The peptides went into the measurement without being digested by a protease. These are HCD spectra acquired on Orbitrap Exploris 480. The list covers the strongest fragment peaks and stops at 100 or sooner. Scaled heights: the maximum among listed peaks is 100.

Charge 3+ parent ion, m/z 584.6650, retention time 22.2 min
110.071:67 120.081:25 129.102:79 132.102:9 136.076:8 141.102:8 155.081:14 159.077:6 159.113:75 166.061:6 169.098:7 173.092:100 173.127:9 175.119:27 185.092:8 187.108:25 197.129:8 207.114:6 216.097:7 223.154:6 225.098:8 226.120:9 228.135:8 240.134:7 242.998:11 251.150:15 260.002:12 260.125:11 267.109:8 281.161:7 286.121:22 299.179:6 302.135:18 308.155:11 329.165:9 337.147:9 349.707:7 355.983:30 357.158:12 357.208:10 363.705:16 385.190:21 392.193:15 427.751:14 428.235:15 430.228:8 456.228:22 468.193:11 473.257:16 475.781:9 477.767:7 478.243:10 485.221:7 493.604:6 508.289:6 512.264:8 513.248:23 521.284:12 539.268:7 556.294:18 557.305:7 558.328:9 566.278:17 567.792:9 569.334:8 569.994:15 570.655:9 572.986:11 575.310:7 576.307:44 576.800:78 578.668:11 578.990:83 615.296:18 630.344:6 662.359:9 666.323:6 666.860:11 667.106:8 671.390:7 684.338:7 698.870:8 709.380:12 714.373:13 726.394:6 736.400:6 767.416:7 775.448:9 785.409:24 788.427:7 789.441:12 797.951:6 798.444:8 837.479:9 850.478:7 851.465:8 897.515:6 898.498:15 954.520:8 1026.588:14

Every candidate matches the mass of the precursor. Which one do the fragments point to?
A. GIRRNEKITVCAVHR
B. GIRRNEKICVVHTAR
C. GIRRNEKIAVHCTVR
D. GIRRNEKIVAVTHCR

Candidate C: GIRRNEKIAVHCTVR. Matches among the b and y ions: 9 for A, 9 for B, 13 for C and 11 for D.

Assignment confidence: 99%
Fragment matches: imm. H 110.071, y(1) 175.119, b(5)²⁺ 299.179, y(5)²⁺ 308.155, b(6)²⁺ 363.705, b(7)²⁺ 427.751, b(8)-NH3²⁺ 475.781, y(4) 478.243, int RRNE 556.294, parent-H2O³⁺ 578.668, parent-NH3³⁺ 578.990, y(5) 615.296, b(6)-NH3 709.380, y(6) 714.373, b(6) 726.394, y(7) 785.409, b(14)²⁺ 789.441, b(7)-NH3 837.479, y(8) 898.498, y(9) 1026.588